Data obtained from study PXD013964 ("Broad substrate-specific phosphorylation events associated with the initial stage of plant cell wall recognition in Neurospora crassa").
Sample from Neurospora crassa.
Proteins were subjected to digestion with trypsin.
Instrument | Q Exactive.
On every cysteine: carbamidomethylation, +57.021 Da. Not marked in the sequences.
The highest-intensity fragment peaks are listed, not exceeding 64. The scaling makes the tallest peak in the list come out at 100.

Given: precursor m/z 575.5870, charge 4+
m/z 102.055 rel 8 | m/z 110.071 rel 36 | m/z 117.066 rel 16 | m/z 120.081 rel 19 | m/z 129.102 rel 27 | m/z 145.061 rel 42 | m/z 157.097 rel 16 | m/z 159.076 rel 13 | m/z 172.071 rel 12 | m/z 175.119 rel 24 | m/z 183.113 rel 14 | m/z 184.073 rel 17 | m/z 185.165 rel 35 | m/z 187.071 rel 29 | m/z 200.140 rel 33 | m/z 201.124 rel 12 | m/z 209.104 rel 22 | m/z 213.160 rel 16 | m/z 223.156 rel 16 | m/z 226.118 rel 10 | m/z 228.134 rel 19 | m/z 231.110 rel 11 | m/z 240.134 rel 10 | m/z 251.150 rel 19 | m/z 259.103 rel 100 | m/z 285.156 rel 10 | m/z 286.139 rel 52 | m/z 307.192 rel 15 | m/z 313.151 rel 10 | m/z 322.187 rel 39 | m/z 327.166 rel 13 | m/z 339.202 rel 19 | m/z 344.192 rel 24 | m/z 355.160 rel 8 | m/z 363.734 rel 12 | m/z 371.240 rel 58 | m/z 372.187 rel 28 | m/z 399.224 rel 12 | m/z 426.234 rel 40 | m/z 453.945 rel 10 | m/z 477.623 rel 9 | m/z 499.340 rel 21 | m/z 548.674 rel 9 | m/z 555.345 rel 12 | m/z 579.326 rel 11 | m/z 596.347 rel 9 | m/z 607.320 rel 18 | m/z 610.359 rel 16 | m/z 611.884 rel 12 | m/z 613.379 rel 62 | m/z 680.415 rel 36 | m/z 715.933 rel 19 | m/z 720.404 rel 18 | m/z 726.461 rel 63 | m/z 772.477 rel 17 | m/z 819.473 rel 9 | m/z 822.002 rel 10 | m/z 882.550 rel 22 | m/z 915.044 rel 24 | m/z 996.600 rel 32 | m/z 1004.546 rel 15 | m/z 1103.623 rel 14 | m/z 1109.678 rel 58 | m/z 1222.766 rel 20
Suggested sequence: SGNLVGEVLAHILNGVINKPVR
Confidence: confident, 99%
Next best: none
PTMs: none; Calculated mass: 2298.3172 Da; Mass error: +0.7 ppm; Backbone bonds with an ion: 17 of 21; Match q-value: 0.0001; Source protein: Annexin ANXC4 (NCU02139, Q7SE37); Location: 659-680; Organism: Neurospora crassa; Observed mass: 2298.319 Da; Residues whose order the peaks leave open: S1-G2, G6-E7, G15-V16, P20-V21
Identified fragments: b3+ = 259.103, y6+ = 726.461, y5+ = 613.379, y3+ = 371.240, y10+ = 1109.678, internal VGE = 286.139, b2+ = 145.061, internal LAH = 322.187, imm H = 110.071, y12++ = 680.415, internal LV-CO = 185.165, internal NL-CO = 200.140, y9+ = 996.600, internal GE = 187.071, b4+ = 372.187, internal VG-CO = 129.102, y17++ = 915.044, y1+ = 175.119, a4+ = 344.192, y8+ = 882.550, internal AH = 209.104, y4+ = 499.340, y11+ = 1222.766, y13++ = 715.933, internal NL = 228.134, internal HI = 251.150, y14++ = 772.477, internal VG = 157.097, a2+ = 117.066, y17+++ = 610.359, internal LV = 213.160, internal HI-CO = 223.156, y5++ = 307.192, internal GE-CO = 159.076, y10++ = 555.345, y6++ = 363.734, y11++ = 611.884, internal GN = 172.071, internal LVGE = 399.224, a3+ = 231.110, internal GNL = 285.156, y15++ = 822.002, y12+++ = 453.945, y5-NH3+ = 596.347, y13+++ = 477.623, imm E = 102.055, b4-NH3+ = 355.160